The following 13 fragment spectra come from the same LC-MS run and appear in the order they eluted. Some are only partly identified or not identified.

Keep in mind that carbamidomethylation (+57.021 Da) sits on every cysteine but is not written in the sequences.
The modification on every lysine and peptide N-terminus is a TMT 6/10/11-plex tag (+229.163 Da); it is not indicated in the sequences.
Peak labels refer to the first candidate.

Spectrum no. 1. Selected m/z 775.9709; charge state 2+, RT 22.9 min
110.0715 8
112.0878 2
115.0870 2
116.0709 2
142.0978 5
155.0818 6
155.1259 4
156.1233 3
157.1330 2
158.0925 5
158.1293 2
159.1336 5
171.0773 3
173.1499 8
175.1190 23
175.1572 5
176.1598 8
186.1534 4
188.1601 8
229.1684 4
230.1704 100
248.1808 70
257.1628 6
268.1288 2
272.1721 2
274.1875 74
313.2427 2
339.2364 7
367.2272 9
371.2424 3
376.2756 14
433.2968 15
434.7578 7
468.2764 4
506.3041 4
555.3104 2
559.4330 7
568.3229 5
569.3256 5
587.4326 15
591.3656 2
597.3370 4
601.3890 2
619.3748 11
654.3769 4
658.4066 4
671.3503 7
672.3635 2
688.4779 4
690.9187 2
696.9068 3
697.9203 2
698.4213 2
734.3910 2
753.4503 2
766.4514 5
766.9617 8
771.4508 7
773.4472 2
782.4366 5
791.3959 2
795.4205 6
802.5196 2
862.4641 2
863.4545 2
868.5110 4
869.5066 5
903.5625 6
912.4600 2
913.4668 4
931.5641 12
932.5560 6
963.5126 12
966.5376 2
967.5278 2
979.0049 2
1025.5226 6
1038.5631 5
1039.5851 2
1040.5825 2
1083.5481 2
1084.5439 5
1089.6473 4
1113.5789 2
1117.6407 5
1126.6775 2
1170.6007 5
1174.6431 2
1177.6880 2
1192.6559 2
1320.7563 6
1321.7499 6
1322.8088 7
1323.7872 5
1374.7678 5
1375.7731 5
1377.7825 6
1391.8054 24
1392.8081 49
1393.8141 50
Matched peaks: y1 = 376.2756, y2 = 433.2968, y3 = 619.3748, y5 = 862.4641, y6 = 963.5126, b1 = 587.4326, b2 = 688.4779, b3 = 802.5196, b4 = 931.5641, b5 = 1117.6407, a1 = 559.4330, a4 = 903.5625, a5 = 1089.6473, p-NH3 2+ = 766.9617, intact tag = 230.1704
First choice: KTNEWGK picked at isotope +1 [65%]

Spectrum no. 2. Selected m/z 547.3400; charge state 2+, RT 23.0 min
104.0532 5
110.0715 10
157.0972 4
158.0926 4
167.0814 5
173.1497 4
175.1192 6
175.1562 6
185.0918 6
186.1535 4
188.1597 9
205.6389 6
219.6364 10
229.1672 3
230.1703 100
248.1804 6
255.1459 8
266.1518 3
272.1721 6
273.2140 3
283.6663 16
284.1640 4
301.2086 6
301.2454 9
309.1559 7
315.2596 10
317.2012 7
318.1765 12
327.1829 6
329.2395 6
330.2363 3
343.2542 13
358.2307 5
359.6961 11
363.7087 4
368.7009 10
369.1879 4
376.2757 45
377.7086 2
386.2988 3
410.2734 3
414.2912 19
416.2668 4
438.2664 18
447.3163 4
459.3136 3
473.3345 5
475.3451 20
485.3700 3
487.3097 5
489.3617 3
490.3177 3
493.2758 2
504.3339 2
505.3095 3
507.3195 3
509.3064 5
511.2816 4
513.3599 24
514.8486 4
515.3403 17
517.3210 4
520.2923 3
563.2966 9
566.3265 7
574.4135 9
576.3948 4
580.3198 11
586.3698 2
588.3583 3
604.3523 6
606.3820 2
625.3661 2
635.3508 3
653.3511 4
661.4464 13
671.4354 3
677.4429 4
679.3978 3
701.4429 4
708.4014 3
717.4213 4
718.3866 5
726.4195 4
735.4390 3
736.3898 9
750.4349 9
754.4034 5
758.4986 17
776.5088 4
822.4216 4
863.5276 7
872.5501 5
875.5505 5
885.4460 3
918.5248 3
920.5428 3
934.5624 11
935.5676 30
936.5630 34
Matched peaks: y1 = 175.1192, y2 = 272.1721, y5 = 580.3198, b1 = 343.2542, b2 = 414.2912, b3 = 513.3599, y1-NH3 = 158.0926, y2-NH3 = 255.1459, y3-NH3 = 369.1879, y5-NH3 = 563.2966, a1 = 315.2596, a2 = 386.2988, a3 = 485.3700, intact tag = 230.1703
First choice: LAVPPNPR picked at isotope +1 [98%]
Elemental formula: C47[13C]4H86N13[15N]O12 | Bond coverage: 5 of 7 | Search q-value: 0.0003

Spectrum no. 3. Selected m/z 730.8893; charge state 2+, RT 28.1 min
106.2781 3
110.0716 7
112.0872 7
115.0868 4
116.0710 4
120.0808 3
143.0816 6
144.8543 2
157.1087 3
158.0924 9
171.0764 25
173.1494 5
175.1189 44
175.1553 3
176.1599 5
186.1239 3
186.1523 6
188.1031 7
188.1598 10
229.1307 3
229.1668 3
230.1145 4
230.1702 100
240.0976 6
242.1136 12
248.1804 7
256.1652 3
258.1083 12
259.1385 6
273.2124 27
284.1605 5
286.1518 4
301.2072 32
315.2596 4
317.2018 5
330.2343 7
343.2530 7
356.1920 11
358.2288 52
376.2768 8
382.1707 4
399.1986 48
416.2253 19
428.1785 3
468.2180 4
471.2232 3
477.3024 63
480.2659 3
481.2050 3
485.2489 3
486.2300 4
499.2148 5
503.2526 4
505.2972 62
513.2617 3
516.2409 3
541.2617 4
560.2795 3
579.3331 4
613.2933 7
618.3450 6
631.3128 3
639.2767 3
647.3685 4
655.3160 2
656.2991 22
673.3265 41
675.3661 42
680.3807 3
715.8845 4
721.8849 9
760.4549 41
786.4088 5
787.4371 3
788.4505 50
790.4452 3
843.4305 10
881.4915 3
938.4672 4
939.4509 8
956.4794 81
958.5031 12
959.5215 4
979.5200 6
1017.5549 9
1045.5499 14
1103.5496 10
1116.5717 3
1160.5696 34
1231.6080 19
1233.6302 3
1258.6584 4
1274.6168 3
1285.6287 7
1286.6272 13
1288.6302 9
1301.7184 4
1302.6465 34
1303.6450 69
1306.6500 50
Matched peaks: y1 = 175.1189, y4 = 416.2253, y5 = 503.2526, y6 = 560.2795, y7 = 673.3265, y8 = 786.4088, y9 = 843.4305, y10 = 956.4794, y11 = 1103.5496, y12 = 1160.5696, b1 = 301.2072, b2 = 358.2288, b3 = 505.2972, b4 = 618.3450, b5 = 675.3661, b6 = 788.4505, b9 = 1045.5499, y1-H2O = 157.1087, y1-NH3 = 158.0924, y2-NH3 = 229.1307, y3-NH3 = 286.1518, y4-NH3 = 399.1986, y5-H2O = 485.2489, y5-NH3 = 486.2300, y7-H2O = 655.3160, y7-NH3 = 656.2991, y10-H2O = 938.4672, y10-NH3 = 939.4509, a1 = 273.2124, a2 = 330.2343, a3 = 477.3024, a5 = 647.3685, a6 = 760.4549, a9 = 1017.5549, p-H2O 2+ = 721.8849, int(P[Oxidation]G-CO) = 143.0816, int(P[Oxidation]G) = 171.0764, int(P[Oxidation]GS-H2O) = 240.0976, int(P[Oxidation]GA) = 242.1136, int(P[Oxidation]GS) = 258.1083, int(P[Oxidation]GL) = 284.1605, int(P[Oxidation]GSP[Oxidation]G) = 428.1785, int(P[Oxidation]GSP[Oxidation]GA) = 499.2148, int(P[Oxidation]GLP[Oxidation]GS) = 541.2617, immonium R-NH3 = 112.0872, immonium F = 120.0808, intact tag = 230.1702
First choice: AGFP[Oxidation]GLP[Oxidation]GSP[Oxidation]GAR [75%]

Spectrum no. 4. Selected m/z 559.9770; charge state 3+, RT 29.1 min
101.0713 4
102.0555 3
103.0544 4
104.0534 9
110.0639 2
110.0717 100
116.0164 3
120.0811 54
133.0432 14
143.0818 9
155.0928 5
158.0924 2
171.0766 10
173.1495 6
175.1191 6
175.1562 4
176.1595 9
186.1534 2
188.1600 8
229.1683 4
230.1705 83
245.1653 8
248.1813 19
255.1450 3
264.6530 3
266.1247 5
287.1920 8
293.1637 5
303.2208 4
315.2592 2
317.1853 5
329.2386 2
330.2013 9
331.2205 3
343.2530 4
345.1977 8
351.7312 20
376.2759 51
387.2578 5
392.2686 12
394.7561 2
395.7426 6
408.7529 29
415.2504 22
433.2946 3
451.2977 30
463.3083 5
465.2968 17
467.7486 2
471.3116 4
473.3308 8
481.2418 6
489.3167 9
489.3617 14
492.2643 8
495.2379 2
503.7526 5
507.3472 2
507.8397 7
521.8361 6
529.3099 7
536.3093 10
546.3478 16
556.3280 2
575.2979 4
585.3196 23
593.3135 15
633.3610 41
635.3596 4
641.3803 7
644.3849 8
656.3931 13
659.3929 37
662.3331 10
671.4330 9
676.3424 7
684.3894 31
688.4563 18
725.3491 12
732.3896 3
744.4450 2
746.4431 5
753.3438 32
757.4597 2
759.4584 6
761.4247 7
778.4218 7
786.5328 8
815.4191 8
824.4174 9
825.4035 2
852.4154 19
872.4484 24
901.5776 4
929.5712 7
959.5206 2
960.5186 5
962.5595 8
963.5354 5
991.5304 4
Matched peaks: y1 = 376.2759, y2 2+ = 245.1653, y3 = 546.3478, y4 = 659.3929, y4 2+ = 330.2013, b1 = 287.1920, b2 = 415.2504, b4 = 585.3196, b5 = 684.3894, b7 = 872.4484, y2-H2O = 471.3116, y4-H2O = 641.3803, a2 = 387.2578, a5 = 656.3931, immonium Q = 101.0713, immonium M = 104.0534, immonium F = 120.0811, intact tag = 230.1705
First choice: GQP[Oxidation]GVMGFP[Oxidation]GP[Oxidation]K [40%]

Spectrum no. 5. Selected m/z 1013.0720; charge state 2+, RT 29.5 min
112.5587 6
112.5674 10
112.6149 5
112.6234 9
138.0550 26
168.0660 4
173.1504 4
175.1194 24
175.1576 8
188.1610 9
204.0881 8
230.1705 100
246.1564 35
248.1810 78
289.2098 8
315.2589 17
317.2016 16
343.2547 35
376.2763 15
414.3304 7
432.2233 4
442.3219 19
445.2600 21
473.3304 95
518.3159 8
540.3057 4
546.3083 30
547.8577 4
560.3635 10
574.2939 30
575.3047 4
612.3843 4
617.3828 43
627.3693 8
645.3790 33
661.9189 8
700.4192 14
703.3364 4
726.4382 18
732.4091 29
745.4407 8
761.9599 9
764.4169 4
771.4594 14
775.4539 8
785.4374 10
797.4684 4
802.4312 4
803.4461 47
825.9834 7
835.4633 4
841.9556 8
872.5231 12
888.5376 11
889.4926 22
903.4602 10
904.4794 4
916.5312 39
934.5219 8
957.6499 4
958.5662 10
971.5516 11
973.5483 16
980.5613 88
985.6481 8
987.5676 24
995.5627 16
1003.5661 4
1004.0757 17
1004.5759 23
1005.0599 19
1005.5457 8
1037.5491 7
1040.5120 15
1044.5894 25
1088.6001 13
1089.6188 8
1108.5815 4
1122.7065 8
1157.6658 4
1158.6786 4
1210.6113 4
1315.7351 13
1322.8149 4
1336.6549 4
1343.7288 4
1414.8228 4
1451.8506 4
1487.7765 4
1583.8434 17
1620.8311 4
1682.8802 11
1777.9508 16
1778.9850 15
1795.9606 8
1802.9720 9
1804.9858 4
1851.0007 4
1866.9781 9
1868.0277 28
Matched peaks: y1 = 376.2763, y2 = 473.3304, y3 = 560.3635, y4 = 617.3828, y5 = 764.4169, y8 = 1037.5491, y9 = 1108.5815, b1 = 317.2016, b2 = 445.2600, b3 = 546.3083, b4 = 645.3790, b5 = 732.4091, b6 = 803.4461, b7 = 916.5312, b8 = 987.5676, y5-CH4SO = 700.4192, y6-CH4SO = 771.4594, y8-CH4SO = 973.5483, y9-CH4SO = 1044.5894, y10-CH4SO = 1157.6658, y12-CH4SO = 1315.7351, b4-H2O = 627.3693, b6-H2O = 785.4374, b12-CH4SO = 1343.7288, a1 = 289.2098, a3 = 518.3159, a6 = 775.4539, a7 = 888.5376, p-CH4SO 2+ = 980.5613, intact tag = 230.1705, y10-CH4SO isotope = 1158.6786
First choice: SQTVSAIATTAM[Oxidation]GSPK picked at isotope +1 [90%]
Elemental formula: C80[13C]8H152N20[15N]2O29S | Bond coverage: 13 of 15 | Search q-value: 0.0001

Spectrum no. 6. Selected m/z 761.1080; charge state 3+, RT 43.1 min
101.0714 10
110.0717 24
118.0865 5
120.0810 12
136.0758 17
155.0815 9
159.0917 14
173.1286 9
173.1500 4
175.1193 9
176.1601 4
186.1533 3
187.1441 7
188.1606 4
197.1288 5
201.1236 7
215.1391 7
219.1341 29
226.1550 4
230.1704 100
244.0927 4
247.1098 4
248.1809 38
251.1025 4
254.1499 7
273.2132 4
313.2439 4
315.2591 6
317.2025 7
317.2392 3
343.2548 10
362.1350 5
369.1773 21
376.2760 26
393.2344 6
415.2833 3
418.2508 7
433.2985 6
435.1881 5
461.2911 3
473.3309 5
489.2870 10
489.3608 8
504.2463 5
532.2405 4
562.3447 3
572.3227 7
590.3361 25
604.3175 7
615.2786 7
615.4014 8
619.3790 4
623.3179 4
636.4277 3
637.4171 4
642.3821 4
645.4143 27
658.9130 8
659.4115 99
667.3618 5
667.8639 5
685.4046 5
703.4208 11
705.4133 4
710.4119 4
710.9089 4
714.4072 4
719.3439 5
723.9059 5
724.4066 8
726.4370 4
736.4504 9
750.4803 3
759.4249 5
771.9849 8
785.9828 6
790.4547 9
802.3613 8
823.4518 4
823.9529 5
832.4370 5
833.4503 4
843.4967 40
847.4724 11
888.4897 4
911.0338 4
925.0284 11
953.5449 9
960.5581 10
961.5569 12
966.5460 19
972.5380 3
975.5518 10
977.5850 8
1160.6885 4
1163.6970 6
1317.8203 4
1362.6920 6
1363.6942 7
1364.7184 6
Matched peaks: y1 = 118.0865, y2 = 219.1341, b1 = 317.2025, b2 = 418.2508, b3 = 489.2870, b4 = 590.3361, b5 = 703.4208, b6 = 790.4547, b7 = 847.4724, b8 = 960.5581, b9 = 1317.8203, b9 2+ = 659.4115, b11 2+ = 736.4504, b12 2+ = 785.9828, b13 2+ = 843.4967, b14 2+ = 925.0284, b15 2+ = 975.5518, y2-H2O = 201.1236, b4-H2O = 572.3227, b5-H2O = 685.4046, b15-H2O 2+ = 966.5460, a3 = 461.2911, a4 = 562.3447, int(PGV) = 254.1499, int(PGVD) = 369.1773, int(GVDY) = 435.1881, int(PGVDY) = 532.2405, int(SGLK) = 615.4014, immonium Y = 136.0758, intact tag = 230.1704, b8 isotope = 961.5569
First choice: STATISGLKPGVDYTITV [99%]
Elemental formula: C97[13C]8H175N21[15N]2O32 | Bond coverage: 16 of 17 | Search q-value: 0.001

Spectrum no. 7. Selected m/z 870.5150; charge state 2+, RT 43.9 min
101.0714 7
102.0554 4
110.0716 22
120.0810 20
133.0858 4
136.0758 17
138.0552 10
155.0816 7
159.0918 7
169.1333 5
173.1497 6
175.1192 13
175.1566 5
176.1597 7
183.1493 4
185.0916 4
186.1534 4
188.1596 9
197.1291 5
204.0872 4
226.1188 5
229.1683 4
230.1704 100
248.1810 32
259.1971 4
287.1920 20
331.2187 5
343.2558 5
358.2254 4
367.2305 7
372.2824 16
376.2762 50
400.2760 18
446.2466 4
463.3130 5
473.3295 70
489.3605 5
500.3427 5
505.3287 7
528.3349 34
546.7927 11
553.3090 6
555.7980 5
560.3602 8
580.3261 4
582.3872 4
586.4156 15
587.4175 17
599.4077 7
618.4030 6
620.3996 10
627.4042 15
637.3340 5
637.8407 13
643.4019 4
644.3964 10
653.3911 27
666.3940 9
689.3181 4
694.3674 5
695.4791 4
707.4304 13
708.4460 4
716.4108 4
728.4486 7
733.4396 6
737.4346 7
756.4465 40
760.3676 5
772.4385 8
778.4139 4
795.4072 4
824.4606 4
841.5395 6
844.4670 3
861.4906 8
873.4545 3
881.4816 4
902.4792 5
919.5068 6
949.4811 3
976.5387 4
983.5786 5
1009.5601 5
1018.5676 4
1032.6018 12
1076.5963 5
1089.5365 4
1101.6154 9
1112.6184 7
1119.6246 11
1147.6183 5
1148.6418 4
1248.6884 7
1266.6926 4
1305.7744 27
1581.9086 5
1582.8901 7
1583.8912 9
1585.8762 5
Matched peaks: y1 = 376.2762, y2 = 473.3295, y3 = 620.3996, y4 = 707.4304, y6 = 983.5786, y7 = 1112.6184, b1 = 287.1920, b2 = 400.2760, b3 = 528.3349, b4 = 627.4042, b5 = 756.4465, b7 = 1032.6018, b8 = 1119.6246, b9 = 1266.6926, b8-H2O = 1101.6154, b9-H2O = 1248.6884, a1 = 259.1971, a2 = 372.2824, a3 = 500.3427, a4 = 599.4077, a5 = 728.4486, p-NH3 2+ = 861.4906, immonium Q = 101.0714, immonium E = 102.0554, immonium F = 120.0810, immonium Y = 136.0758, intact tag = 230.1704
First choice: GIQVEIYSFPK picked at isotope +1 [98%]
Elemental formula: C77[13C]8H133N15[15N]2O21 | Bond coverage: 9 of 10 | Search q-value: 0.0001

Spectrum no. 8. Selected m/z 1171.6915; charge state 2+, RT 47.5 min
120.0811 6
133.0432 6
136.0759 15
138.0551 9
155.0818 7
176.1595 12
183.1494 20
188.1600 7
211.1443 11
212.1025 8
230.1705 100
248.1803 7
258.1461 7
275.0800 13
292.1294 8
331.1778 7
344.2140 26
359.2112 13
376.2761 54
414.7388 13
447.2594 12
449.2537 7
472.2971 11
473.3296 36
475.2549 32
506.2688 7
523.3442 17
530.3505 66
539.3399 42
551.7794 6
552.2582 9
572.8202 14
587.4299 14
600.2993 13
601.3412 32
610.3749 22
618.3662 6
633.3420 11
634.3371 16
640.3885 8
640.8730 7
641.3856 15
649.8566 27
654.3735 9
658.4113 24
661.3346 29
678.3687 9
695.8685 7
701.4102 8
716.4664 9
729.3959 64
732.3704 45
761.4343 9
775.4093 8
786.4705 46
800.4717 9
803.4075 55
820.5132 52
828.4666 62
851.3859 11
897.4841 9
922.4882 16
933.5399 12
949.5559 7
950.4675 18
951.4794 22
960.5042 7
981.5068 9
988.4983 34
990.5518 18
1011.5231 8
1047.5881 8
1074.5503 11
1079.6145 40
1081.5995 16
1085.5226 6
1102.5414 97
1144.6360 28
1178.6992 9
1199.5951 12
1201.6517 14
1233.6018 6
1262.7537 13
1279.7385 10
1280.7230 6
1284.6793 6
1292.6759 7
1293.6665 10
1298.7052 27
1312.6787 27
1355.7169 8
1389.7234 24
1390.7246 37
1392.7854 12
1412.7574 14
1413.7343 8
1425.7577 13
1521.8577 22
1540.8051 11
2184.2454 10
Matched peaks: y1 = 376.2761, y2 = 523.3442, y3 = 610.3749, y5 = 820.5132, y6 = 949.5559, y9 = 1262.7537, b1 = 587.4299, b2 = 716.4664, b5 = 1079.6145, b6 = 1178.6992, b7 = 1279.7385, b9 = 1521.8577, b9 2+ = 761.4343, immonium F = 120.0811, intact tag = 230.1705
First choice: KETFDVTLEPLSFK picked at isotope +1 [90%]
Elemental formula: C101[13C]12H180N19[15N]3O30 | Bond coverage: 10 of 13 | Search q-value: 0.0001

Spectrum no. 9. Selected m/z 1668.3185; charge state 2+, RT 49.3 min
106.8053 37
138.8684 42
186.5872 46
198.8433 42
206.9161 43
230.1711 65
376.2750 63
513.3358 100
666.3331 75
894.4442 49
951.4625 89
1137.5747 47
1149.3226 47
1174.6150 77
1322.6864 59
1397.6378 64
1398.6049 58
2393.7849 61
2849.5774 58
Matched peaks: y1 = 376.2750, y2 = 513.3358, y7 = 1174.6150, b4 = 666.3331, b6 = 894.4442, b7 = 951.4625, b9 = 1137.5747, b11 = 1397.6378, intact tag = 230.1711
First choice: DFSSVEGVSMEPGTFNVFPCYQLHK picked at isotope +2 [55%]; alternatively DFSSVEGVSMEPGTFN[Deamidated]VFPCYQLHK picked at isotope +1 [30%]; alternatively DFSSVEGVSMEPGTFNVFPCYQ[Deamidated]LHK picked at isotope +1 [5%]

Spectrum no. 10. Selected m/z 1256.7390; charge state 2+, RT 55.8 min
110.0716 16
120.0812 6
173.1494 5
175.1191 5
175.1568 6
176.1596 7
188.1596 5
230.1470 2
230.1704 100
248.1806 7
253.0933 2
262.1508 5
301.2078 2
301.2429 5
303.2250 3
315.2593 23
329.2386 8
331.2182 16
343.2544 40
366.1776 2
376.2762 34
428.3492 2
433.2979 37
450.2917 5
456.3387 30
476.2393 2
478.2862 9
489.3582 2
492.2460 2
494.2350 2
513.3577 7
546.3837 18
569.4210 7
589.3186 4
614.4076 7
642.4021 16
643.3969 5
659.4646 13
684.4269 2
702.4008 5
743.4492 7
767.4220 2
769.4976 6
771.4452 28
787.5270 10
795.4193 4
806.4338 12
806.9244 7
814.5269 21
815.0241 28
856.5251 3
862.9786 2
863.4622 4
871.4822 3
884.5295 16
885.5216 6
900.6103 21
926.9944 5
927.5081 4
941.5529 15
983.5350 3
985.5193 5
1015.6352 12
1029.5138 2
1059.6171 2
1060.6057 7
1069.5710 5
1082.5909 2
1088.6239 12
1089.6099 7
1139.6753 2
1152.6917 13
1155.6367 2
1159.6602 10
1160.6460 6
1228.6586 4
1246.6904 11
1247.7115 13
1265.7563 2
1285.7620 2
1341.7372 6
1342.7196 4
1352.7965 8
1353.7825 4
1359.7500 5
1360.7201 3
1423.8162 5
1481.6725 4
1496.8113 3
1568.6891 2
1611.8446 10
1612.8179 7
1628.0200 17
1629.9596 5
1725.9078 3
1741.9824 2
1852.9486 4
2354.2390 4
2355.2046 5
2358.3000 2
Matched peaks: y1 = 376.2762, y2 = 433.2979, y3 = 546.3837, y4 = 659.4646, y5 = 787.5270, y6 = 900.6103, y7 = 1015.6352, y8 = 1152.6917, y10 = 1352.7965, b1 = 343.2544, b2 = 456.3387, b3 = 513.3577, b4 = 642.4021, b5 = 771.4452, b6 = 884.5295, b7 = 941.5529, b8 = 1088.6239, b9 = 1159.6602, b10 = 1246.6904, b12 = 1496.8113, b13 = 1611.8446, b13 2+ = 806.4338, b14 2+ = 862.9786, b15 2+ = 926.9944, b16 2+ = 983.5350, a1 = 315.2593, a2 = 428.3492, a4 = 614.4076, a5 = 743.4492, p-NH3 2+ = 1247.7115, int(HD) = 253.0933, int(LHD) = 366.1776, int(HDLQ) = 494.2350, immonium H = 110.0716, immonium F = 120.0812, intact tag = 230.1704
First choice: ILGEELGFASLHDLQLLGK picked at isotope +1 [99%]
Elemental formula: C110[13C]8H193N25[15N]2O32 | Bond coverage: 18 of 18 | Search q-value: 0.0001

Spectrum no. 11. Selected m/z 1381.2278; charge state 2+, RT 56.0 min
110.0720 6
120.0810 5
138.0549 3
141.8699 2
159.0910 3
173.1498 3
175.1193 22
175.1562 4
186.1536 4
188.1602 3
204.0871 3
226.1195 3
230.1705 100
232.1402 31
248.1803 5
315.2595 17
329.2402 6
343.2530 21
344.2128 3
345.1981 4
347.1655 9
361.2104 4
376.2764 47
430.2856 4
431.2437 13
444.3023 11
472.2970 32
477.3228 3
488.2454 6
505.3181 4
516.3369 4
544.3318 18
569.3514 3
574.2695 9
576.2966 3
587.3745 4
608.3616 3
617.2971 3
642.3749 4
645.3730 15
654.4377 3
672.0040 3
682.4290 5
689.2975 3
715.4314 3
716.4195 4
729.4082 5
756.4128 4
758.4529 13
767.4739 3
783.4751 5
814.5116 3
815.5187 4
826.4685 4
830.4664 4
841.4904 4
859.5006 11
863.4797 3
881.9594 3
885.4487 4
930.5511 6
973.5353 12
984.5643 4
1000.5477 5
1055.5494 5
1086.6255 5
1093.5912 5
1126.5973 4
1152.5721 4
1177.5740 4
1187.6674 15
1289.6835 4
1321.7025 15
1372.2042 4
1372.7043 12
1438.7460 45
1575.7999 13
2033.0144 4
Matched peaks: y1 = 175.1193, y4 = 488.2454, y12 = 1438.7460, b1 = 343.2530, b2 = 472.2970, b3 = 569.3514, b4 = 682.4290, b5 = 783.4751, b6 = 930.5511, b9 = 1321.7025, a1 = 315.2595, a2 = 444.3023, a4 = 654.4377, immonium F = 120.0810, immonium W = 159.0910, intact tag = 230.1705
First choice: IEPLTFYLDPQWQLALNPSER picked at isotope +2 [75%]

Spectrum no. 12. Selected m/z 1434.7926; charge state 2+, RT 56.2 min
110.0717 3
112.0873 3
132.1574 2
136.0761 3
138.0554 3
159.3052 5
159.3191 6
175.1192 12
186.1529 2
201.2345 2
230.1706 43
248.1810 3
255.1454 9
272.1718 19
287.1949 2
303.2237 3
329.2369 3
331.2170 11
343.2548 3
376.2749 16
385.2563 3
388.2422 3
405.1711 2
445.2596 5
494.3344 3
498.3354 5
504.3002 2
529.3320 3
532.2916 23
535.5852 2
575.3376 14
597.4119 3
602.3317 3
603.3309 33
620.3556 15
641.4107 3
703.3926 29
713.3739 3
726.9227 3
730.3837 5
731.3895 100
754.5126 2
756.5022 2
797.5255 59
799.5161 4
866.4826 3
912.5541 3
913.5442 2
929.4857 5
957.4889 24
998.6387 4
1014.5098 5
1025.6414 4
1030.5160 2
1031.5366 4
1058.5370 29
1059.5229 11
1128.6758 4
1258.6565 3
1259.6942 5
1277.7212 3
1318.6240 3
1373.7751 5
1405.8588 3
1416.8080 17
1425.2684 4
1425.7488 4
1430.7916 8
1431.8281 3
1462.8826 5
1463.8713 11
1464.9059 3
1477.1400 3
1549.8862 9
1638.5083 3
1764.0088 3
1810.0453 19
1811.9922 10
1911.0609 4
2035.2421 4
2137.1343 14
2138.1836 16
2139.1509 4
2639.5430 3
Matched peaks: y1 = 175.1192, y2 = 272.1718, y3 = 385.2563, y4 = 498.3354, y5 = 597.4119, y7 = 797.5255, y8 = 912.5541, y9 = 1025.6414, y13 = 1405.8588, y14 = 1462.8826, y17 = 1810.0453, y18 = 1911.0609, b1 = 331.2170, b2 = 388.2422, b3 = 445.2596, b4 = 532.2916, b5 = 603.3309, b6 = 731.3895, b8 = 957.4889, b9 = 1058.5370, b11 = 1318.6240, y2-NH3 = 255.1454, b6-H2O = 713.3739, a1 = 303.2237, a4 = 504.3002, a5 = 575.3376, a6 = 703.3926, a8 = 929.4857, p-H2O 2+ = 1425.2684, p-NH3 2+ = 1425.7488, int(PGLLI) = 494.3344, immonium R-NH3 = 112.0873, immonium Y = 136.0761, intact tag = 230.1706
First choice: TGGSAQPETPYSGPGLLIDSLVLLPR picked at isotope +1 [99%]
Elemental formula: C126[13C]4H212N31[15N]O40 | Bond coverage: 19 of 25 | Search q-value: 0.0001

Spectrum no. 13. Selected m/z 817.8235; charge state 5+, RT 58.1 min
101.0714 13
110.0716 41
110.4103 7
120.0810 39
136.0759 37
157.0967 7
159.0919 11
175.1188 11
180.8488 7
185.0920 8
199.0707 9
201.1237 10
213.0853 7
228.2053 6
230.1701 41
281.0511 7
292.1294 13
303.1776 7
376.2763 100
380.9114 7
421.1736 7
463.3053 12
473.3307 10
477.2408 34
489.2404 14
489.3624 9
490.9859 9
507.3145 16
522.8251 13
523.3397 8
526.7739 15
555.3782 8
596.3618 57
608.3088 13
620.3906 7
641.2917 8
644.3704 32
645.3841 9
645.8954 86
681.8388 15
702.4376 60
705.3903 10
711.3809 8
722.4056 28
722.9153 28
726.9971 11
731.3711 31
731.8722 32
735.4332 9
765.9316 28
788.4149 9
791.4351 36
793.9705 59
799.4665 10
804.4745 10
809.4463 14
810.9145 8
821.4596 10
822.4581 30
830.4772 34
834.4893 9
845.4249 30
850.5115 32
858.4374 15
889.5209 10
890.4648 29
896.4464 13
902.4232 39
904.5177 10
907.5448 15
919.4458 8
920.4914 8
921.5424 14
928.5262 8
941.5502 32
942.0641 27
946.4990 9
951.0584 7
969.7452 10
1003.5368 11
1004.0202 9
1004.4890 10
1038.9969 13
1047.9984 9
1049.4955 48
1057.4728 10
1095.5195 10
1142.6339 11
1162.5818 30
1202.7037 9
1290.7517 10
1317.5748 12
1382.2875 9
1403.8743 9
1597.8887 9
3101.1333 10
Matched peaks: y1 = 376.2763, y2 = 507.3145, y3 = 644.3704, y4 = 791.4351, y5 = 904.5177, y10 2+ = 722.4056, y11 2+ = 765.9316, b6 2+ = 477.2408, b7 2+ = 526.7739, b8 2+ = 608.3088, b9 2+ = 681.8388, b10 2+ = 731.3711, b12 2+ = 845.4249, y12-NH3 2+ = 821.4596, immonium Q = 101.0714, immonium H = 110.0716, immonium F = 120.0810, immonium Y = 136.0759, intact tag = 230.1701, b10 2+ isotope = 731.8722
First choice: TDCPIHVYFVLDTSESVTMQSPTDILLFHMK picked at isotope +2 [85%]; alternatively TDCPIHVYFVLDTSESVTMQ[Deamidated]SPTDILLFHMK picked at isotope +1 [5%]
Elemental formula: C178[13C]8H290N40[15N]2O54S3 | Bond coverage: 13 of 30 | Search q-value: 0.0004

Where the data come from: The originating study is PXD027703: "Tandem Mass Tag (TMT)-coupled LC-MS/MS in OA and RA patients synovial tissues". Sample species: Homo sapiens. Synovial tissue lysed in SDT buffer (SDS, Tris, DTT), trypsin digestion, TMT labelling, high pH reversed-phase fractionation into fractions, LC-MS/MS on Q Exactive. Recorded for this sample: run type: fraction series; material: synovial tissue; mixed groups: rheumatoid arthritis pools and osteoarthritis pools; extract: high pH reversed-phase peptide fraction. The peptides result from digestion with trypsin. Measured on Q Exactive (HCD).